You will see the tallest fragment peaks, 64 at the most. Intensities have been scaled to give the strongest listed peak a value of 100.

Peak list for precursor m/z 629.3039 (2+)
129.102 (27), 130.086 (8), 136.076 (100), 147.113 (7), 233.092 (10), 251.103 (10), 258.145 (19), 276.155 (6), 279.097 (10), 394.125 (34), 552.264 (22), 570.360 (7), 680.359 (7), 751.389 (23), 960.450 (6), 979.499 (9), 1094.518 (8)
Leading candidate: YDDLAKFEEK
P(correct): 0.99
Elemental formula: C57H84N12O20 | Calculated monoisotopic mass: 1256.5925 Da | Precursor error: +0.6 ppm | Matched intensity: 90% | Backbone bonds with an ion: 7 of 9 | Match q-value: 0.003 | Precursor neutral mass: 1256.593 Da | Stretches of unproven order: Y1-D2, F7-E8
Peaks accounted for: 129.102 (y1-H2O+) | 130.086 (y1-NH3+) | 136.076 (immonium Y) | 147.113 (y1+) | 251.103 (a2+) | 258.145 (y2-H2O+) | 276.155 (y2+) | 279.097 (b2+) | 394.125 (b3+) | 552.264 (y4+) | 680.359 (y5+) | 751.389 (y6+) | 979.499 (y8+)

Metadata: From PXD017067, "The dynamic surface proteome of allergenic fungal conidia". Live conidia washed in ammonium bicarbonate, shaved with trypsin for 5 min, filtered and dried; secreted proteins purified by C4 SPE and digested. Nano-RSLC C18 reversed-phase, Q Exactive Plus/HF, positive mode, Top10 DDA with HCD. The peptides come from proteins digested with trypsin.